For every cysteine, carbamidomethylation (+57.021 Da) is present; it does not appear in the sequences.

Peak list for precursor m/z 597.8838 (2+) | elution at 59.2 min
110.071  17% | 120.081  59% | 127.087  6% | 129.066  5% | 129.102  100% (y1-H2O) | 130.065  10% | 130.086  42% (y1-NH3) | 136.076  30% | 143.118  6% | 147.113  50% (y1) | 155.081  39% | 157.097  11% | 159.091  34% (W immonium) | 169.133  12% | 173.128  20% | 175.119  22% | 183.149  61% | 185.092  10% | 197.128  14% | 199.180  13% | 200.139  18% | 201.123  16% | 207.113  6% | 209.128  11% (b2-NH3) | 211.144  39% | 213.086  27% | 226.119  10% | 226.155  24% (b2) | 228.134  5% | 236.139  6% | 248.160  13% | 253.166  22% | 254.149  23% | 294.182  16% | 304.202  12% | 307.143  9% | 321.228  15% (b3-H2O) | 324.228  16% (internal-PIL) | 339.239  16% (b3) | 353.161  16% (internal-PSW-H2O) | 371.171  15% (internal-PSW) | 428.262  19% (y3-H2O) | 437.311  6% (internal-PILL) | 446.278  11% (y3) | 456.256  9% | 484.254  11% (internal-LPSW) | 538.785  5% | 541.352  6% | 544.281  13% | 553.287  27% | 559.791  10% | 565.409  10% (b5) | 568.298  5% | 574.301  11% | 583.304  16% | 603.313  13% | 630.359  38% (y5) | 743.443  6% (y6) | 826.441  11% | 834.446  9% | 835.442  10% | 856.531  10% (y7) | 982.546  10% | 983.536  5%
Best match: KPILLPSWIK
Probability correct: 0.99
Lower-ranked matches: none found
Calculated monoisotopic mass: 1193.7536 Da | Error: -0.5 ppm | Intensity explained: 39% | Bond coverage: 6 of 9 | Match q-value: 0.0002 | Protein match: DNA topoisomerase 2-binding protein 1 (TOPBP1, Q92547) | Order not fixed by the main ion series: K1-P2, P6-S7, W8-I9

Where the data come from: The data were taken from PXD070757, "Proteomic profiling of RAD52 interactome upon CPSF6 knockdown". Species sampled: Homo sapiens. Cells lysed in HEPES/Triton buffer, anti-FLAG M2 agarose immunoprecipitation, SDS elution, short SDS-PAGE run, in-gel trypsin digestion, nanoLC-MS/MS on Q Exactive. Sample details: strain: HEK293T; material: cells; treatment: RAD52-FLAG bait; extract: anti-FLAG immunoprecipitation. The protease here was trypsin. Acquired on Q Exactive with HCD.